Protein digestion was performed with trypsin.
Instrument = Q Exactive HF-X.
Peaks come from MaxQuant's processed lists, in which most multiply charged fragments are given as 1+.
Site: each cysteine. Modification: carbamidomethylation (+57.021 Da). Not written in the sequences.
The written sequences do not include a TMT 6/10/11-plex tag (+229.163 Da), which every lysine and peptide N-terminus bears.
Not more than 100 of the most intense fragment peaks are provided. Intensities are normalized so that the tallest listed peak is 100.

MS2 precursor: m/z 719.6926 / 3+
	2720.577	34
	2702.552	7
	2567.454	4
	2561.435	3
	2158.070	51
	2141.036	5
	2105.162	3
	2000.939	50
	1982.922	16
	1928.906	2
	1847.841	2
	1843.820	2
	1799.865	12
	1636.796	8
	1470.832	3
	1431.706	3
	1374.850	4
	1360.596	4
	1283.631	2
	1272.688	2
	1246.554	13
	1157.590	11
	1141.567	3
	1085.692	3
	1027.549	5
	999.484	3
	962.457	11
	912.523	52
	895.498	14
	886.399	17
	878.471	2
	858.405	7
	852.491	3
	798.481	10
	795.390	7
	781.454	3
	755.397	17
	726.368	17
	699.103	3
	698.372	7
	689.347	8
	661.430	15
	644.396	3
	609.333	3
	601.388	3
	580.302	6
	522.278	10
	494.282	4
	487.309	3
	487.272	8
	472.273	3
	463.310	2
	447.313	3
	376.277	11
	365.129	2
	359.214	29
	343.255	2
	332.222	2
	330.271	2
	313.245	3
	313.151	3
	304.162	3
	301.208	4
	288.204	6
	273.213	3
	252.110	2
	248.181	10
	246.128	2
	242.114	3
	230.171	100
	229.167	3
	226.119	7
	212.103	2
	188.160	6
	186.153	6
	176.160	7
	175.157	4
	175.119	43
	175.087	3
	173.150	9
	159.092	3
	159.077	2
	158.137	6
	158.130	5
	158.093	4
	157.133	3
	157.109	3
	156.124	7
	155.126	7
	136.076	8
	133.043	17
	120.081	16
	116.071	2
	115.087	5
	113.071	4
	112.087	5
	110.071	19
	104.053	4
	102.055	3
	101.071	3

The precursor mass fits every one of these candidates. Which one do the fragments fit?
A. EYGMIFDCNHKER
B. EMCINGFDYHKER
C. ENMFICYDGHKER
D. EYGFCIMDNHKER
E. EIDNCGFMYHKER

(D)

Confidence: almost certain, 99%
Labelled peaks: y1 +R = 175.119 | y2 +E = 304.162 | y4 +HK = 798.481 | y5 +N = 912.523 | y6 +D = 1027.549 | y9 +CIM = 1431.706 | b1 +E = 359.214 | b2 +Y = 522.278 | b4 +GF = 726.368 | b5 +C = 886.399 | b6 +I = 999.484 | y1-H2O = 157.109 | y1-NH3 = 158.093 | y3-NH3 = 644.396 | y4-NH3 = 781.454 | y5-NH3 = 895.498 | y7-NH3 = 1141.567 | a2 = 494.282 | a4 = 698.372 | a5 = 858.405 | int(GFC) = 365.129 | E immonium = 102.055 | M immonium = 104.053 | H immonium = 110.071 | R-NH3 immonium = 112.087 | F immonium = 120.081 | C(cam) immonium = 133.043 | Y immonium = 136.076 | whole tag = 230.171